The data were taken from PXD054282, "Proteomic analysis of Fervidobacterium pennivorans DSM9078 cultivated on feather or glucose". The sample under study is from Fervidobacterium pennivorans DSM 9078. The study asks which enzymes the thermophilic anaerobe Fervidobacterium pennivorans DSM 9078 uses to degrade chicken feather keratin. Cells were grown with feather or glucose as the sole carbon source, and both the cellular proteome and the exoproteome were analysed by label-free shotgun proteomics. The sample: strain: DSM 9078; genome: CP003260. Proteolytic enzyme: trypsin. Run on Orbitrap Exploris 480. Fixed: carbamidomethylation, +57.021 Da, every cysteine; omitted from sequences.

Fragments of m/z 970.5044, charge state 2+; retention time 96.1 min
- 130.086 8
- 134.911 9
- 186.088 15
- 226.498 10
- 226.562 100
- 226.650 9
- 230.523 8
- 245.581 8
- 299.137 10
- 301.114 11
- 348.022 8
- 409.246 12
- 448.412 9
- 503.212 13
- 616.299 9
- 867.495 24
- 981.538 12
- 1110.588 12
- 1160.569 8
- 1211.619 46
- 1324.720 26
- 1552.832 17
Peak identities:
mz,ion
130.086,y1-NH3
186.088,NA internal
299.137,b3-H2O
301.114,NAD internal
409.246,y3
503.212,b5
616.299,b6
867.495,y7
981.538,y8
1110.588,y9
1324.720,y11
1552.832,y13
Proposed peptide: TTNADLLTENPFTLYVK (99%)
Mods: none | Molecular formula: C88H138N20O29 | Theoretical neutral mass: 1938.9939 Da | Error: +0.2 ppm | Protein match: Uncharacterized protein (Ferpe_1924, H9UEN0) | Position in protein: 323-339 | Species: Fervidobacterium pennivorans | Stretches of unproven order: T1-A4, L7-T8, P11-L14, Y15-K17